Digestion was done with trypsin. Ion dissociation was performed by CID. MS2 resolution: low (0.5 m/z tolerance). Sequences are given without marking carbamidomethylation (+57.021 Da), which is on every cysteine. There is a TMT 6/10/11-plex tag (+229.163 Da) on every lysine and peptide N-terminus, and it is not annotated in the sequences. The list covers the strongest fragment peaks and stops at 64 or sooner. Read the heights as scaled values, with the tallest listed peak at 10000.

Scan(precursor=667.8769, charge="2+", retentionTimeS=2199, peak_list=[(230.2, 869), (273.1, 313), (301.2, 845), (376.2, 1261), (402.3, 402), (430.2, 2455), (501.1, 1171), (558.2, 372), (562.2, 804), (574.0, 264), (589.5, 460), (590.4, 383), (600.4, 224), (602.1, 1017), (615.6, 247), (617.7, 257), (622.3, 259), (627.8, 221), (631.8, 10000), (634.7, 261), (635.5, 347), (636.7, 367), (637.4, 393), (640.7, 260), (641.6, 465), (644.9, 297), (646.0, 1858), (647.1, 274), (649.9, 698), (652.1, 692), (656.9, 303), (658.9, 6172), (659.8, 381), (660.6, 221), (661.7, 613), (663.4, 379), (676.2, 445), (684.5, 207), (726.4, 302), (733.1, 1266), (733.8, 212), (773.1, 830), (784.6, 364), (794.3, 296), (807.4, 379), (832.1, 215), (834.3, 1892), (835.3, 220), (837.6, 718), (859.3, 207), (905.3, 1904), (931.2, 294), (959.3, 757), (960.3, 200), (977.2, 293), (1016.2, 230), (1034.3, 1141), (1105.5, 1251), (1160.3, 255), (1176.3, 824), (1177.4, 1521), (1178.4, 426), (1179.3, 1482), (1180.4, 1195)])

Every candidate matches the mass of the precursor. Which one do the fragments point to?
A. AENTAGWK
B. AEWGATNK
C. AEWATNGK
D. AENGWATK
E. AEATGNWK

Answer: E
Per candidate, the matched b and y ions number 9 for A, 6 for B, 6 for C, 6 for D and 14 for E.

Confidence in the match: confident, 99%
Matched peaks: [(273.1, "a1"), (301.2, "b1"), (376.2, "y1"), (430.2, "b2"), (501.1, "b3"), (562.2, "y2"), (602.1, "b4"), (658.9, "p-H2O++"), (676.2, "y3"), (733.1, "y4"), (773.1, "b6"), (834.3, "y5"), (835.3, "y5 M+1"), (905.3, "y6"), (959.3, "b7"), (960.3, "b7 M+1"), (1034.3, "y7")]